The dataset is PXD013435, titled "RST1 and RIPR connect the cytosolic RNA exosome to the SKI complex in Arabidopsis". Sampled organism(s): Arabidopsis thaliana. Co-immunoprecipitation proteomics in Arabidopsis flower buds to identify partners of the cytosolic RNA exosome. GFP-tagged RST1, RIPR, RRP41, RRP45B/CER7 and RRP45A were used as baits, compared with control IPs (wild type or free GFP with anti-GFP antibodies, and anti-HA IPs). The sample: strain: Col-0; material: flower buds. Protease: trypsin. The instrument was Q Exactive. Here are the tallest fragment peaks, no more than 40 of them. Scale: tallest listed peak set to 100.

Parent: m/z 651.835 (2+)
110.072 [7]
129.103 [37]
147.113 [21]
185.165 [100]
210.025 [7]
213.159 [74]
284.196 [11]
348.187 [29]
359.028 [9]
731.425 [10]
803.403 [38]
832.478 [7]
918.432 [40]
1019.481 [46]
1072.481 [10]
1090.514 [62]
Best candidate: VLATDGGNNISNK
Reliability: very high, 99%
Close rivals: none
PTMs: none; Matched intensity: 92%; Stretches of unproven order: V1-L2, G6-I10, S11-N12
Fragment annotation:
ion	m/z
y1-H2O	129.103
y1	147.113
a2	185.165
b2	213.159
b3	284.196
y3	348.187
y8	803.403
y9	918.432
y10	1019.481
y11-H2O	1072.481
y11	1090.514